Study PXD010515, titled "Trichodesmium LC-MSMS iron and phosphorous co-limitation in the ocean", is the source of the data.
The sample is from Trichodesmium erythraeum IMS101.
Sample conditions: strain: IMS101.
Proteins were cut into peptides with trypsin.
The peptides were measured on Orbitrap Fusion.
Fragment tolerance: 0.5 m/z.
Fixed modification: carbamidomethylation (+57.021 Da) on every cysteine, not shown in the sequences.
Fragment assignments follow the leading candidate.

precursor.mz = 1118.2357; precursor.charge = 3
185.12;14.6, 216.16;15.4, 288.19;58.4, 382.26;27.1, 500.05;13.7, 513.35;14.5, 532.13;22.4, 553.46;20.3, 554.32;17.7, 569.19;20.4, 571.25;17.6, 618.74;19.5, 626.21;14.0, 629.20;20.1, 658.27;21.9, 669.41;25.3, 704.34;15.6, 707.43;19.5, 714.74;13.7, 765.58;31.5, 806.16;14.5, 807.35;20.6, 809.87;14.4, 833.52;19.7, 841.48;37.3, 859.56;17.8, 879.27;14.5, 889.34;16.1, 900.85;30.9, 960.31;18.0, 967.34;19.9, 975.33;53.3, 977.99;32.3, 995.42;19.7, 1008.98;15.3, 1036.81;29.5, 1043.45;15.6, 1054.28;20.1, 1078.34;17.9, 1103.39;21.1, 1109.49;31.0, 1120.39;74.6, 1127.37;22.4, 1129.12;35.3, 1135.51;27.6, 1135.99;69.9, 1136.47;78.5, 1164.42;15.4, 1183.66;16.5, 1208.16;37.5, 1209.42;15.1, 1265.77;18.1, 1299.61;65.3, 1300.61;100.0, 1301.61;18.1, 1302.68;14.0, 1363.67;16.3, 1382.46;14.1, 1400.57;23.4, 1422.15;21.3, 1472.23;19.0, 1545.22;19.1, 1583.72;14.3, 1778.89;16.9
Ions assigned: 288.19 y2, 532.13 y4, 889.34 y7, 1103.39 y9, 1299.61 y11, 900.85 y16^2, 1135.99 y21^2, 1363.67 y25^2, 513.35 b6, 806.16 b17^2, 1778.89 b19-H2O, 185.12 a2
First choice: LVGGSVNQSQLPASSQGSVEKPVVDDELEDLR
Match confidence: 0.90
Competing matches: n/a
Elemental formula: C141H234N40O54; Calculated mass: 3351.6794 Da; Error: +1.7 ppm; Matched intensity: 22%; Bond coverage: 10 of 31; Species: Trichodesmium erythraeum; Measured neutral mass: 3351.685 Da; Residues the ladder does not order: L1-V6, Q8-L11, P12-Q16, S18-K21, P22-V23, V24-D25, D26-L28, E29-D30, L31-R32